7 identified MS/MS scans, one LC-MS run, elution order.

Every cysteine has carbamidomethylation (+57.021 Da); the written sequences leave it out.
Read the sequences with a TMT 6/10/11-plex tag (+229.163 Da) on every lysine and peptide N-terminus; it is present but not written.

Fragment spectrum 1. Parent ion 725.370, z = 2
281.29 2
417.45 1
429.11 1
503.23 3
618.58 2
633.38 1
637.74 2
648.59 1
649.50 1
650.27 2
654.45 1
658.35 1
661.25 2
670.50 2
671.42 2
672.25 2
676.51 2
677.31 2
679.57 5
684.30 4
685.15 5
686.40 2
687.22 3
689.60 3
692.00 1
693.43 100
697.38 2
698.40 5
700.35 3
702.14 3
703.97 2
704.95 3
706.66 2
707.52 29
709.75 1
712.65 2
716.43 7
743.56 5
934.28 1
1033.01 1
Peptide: TNALAM(+15.99)GENQR 0.90
Labelled peaks:
y9++	503.23
b5	700.35
p-H2O++	716.43

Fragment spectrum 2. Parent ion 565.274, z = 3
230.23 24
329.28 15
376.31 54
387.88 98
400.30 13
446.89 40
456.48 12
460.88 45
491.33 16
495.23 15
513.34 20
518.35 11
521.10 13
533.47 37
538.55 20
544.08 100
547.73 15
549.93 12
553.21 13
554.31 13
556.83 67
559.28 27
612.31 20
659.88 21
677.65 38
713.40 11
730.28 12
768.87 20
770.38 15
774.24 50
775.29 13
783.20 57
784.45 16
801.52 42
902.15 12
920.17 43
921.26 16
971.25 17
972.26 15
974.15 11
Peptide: CMFDHPDADK 0.99
Labelled peaks:
y1	376.31
y2	491.33
y5	774.24
y5++	387.88
y6++	456.48
b2	521.10
b4	783.20
b5	920.17
b5++	460.88
b9++	659.88
p-H2O+++	559.28
y5 isotope	775.29
b5 isotope	921.26

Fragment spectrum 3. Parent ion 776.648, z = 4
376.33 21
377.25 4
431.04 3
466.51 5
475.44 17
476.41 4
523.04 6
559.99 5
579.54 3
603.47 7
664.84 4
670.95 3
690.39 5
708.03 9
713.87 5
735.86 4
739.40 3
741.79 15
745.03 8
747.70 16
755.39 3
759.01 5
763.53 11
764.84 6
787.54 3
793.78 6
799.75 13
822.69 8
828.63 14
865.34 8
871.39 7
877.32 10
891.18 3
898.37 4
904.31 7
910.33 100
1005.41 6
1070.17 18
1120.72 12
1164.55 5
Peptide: CSLQAAAILDANDAHQTETSSSQVK 0.90
Labelled peaks:
y1	376.33
y2	475.44
y3	603.47
b14++	822.69
b15++	891.18
b18++	1070.17
b19++	1120.72
b24+++	910.33
y1 isotope	377.25
y2 isotope	476.41

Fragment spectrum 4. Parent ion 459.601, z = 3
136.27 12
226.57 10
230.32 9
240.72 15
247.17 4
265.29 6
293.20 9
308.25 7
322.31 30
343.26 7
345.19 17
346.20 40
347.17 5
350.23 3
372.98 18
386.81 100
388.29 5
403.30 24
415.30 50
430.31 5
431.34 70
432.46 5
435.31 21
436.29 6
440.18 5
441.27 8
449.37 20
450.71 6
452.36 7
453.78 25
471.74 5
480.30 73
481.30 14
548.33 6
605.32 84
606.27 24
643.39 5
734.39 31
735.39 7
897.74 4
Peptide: LHYEGLIFR 0.99
Labelled peaks:
y3	435.31
y4	548.33
y5	605.32
y6	734.39
y7++	449.37
b1	343.26
b2	480.30
b2++	240.72
b3	643.39
b4++	386.81
b5++	415.30
b6++	471.74
a2	452.36
b3++ or y2	322.31
p-H2O+++	453.78
immonium Y	136.27
y3 isotope	436.29
b2 isotope	481.30
y5 isotope	606.27
y6 isotope	735.39

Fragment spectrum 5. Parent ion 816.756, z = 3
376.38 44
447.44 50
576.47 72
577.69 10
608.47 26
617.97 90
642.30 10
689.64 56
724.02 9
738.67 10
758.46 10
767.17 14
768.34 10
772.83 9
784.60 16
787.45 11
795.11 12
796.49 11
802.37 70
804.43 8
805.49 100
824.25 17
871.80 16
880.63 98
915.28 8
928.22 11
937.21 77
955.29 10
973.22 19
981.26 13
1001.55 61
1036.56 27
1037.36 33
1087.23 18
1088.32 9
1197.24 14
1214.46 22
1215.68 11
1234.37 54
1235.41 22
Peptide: GQM(+15.99)DQPANM(+15.99)PDSILLEAK 0.99
Labelled peaks:
y1	376.38
y2	447.44
y3	576.47
y4	689.64
y5	802.37
y11++	738.67
b5	805.49
b9	1234.37
b9++	617.97
b11++	724.02
b12++	767.17
b13++	824.25
b14++	880.63
b15++	937.21
b16++	1001.55
b17++	1037.36
b5-H2O	787.45
b7-H2O	955.29
b12-H2O++	758.46
b15-H2O++	928.22
b9 isotope	1235.41

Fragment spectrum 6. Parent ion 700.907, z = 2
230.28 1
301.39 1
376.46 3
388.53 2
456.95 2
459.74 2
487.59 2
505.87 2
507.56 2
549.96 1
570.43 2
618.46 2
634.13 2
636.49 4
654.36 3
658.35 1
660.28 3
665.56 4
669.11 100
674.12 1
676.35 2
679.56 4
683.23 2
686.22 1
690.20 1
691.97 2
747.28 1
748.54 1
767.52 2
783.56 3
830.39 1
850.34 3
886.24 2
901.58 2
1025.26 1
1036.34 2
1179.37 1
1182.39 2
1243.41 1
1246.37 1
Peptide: ASVM(+15.99)LFMK 0.90
Labelled peaks:
y1	376.46
y2	507.56
y3	654.36
b3	487.59
y3-H2O	636.49

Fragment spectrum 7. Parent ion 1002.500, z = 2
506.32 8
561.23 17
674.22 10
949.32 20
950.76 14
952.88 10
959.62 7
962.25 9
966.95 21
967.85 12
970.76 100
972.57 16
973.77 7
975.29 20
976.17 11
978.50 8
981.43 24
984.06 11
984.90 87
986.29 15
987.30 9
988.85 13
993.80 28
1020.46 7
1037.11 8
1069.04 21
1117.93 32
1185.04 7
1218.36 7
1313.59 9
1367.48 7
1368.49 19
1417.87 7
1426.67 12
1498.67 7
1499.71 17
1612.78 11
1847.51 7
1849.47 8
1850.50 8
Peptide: YIMGSGESFMQLQQR 0.90
Labelled peaks:
y7	950.76
y12	1367.48
y13	1498.67
b2	506.32
y8-NH3	1020.46
b7-H2O	949.32
p-H2O++	993.80

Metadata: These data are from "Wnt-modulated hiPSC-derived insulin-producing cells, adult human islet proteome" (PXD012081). Species of origin: Homo sapiens. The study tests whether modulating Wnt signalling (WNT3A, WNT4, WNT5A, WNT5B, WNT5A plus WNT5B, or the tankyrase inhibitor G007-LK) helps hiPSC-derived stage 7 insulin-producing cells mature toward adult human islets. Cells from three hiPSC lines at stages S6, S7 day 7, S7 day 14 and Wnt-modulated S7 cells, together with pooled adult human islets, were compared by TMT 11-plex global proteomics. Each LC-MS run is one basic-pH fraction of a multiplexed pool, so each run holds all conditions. Sample conditions: run type: fraction series; material: hiPSC-derived pancreatic endocrine cells and adult pancreatic islets (mixed in TMT pool); extract: basic pH reversed-phase peptide fraction. Proteins were digested with trypsin. The instrument was Orbitrap Fusion, and the fragmentation method was CID. Expect fragment mass errors of up to 0.5 m/z.